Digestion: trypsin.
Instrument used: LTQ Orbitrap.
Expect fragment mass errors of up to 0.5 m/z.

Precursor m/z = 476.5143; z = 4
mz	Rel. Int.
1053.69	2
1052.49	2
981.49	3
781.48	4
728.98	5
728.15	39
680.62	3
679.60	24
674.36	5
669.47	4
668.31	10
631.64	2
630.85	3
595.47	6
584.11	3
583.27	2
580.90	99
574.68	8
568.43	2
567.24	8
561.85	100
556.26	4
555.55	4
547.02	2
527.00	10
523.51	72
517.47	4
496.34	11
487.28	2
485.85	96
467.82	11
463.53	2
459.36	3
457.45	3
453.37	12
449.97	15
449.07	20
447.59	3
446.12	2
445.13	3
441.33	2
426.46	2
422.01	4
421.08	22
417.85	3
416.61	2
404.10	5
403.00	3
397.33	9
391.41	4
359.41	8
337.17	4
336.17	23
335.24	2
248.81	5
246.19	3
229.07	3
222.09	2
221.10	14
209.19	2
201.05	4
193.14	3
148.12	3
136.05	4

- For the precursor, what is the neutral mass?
  It comes to 1902.028 Da, via (m/z − 1.00728) × 4.

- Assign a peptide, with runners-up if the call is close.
  1) YGDLPPAHASLLTAHLAR: high

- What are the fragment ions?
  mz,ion
561.85,b11++ or y16+++
580.90,y17+++
485.85,y14+++
523.51,y15+++
728.15,y14++
679.60,y13++
336.17,b3
421.08,y12+++ or a4
449.07,b4
221.10,b2
496.34,y4
668.31,y6
527.00,y10++
397.33,y11+++
567.24,y5
359.41,y3
595.47,y11++
669.47,y6 iso1
781.48,y7
630.85,y12++
246.19,y2
193.14,a2
568.43,y5 iso1
1052.49,y10